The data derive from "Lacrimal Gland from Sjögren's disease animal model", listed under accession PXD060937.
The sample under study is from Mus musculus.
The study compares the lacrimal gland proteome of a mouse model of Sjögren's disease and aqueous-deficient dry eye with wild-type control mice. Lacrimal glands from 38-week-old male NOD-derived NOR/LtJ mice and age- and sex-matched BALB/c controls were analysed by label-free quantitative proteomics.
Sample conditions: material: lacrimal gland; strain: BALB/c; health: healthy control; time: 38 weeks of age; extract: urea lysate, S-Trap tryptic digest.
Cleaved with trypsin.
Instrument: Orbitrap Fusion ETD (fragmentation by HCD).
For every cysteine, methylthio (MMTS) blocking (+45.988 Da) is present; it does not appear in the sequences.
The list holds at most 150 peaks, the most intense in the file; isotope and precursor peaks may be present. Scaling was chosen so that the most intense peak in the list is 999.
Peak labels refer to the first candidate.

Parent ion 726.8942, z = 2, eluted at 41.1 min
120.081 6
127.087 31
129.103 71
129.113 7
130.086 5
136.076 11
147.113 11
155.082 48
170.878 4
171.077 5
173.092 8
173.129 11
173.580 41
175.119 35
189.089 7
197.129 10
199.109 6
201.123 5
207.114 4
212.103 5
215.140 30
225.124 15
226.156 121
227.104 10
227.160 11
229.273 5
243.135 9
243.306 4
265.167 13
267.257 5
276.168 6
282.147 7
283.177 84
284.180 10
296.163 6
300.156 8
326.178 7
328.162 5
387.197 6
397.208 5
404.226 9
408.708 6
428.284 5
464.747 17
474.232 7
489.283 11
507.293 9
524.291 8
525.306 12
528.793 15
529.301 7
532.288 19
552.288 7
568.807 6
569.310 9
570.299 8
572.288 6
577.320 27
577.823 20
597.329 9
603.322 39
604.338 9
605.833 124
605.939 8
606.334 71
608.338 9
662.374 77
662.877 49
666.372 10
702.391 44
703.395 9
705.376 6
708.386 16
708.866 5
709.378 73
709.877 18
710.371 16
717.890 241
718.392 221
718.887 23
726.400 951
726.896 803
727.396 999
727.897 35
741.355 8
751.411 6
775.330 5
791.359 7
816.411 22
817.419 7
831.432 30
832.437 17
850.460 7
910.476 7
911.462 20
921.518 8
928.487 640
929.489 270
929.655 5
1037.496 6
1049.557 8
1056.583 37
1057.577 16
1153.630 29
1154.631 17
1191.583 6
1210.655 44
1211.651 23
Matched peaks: int GP-CO 127.087; immonium R 129.113; int GP 155.082; y1 175.119; int PE-CO 199.109; a2 215.140; b2-H2O 225.124; int PK 226.156; int PE 227.104; int PK isotope 227.160; b2 243.135; y2 276.168; b3-H2O 282.147; int GPK 283.177; int GPK isotope 284.180; b3 300.156; int AQQ 328.162; y3-NH3 387.197; b4 397.208; y3 404.226; y8++ 464.747; b5-H2O 507.293; b5 525.306; y9++ 528.793; y4 532.288; y10-NH3++ 568.807; y10++ 577.320; y10++ isotope 577.823; y5 603.322; y11++ 605.833; y11++ isotope 606.334; y12++ 662.374; y12++ isotope 662.877; y6 702.391; y6 isotope 703.395; precursor-H2O++ 717.890; precursor-H2O++ isotope 718.392; precursor-H2O++ 2nd isotope 718.887; precursor++ 726.896; precursor++ isotope 727.396; precursor++ 2nd isotope 727.897; y7 831.432; y7 isotope 832.437; b8 850.460; y8-H2O 910.476; y8-NH3 911.462; y8 928.487; y8 isotope 929.489; b10 1049.557; y9 1056.583; y9 isotope 1057.577; y10 1153.630; y10 isotope 1154.631; y11 1210.655; y11 isotope 1211.651
Assignment: ELGPKPEVAQQTR (99%)
Molecular formula: C62H105N19O21; Theoretical neutral mass: 1451.7732 Da; Error: +0.4 ppm; Share of listed intensity explained: 75%; Cleavages seen: 12 of 12; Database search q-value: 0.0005; Protein: Coatomer subunit alpha (Copa, Q8CIE6); Location: 1130-1142; Measured neutral mass: 1451.774 Da; Order not shown by the fragments: none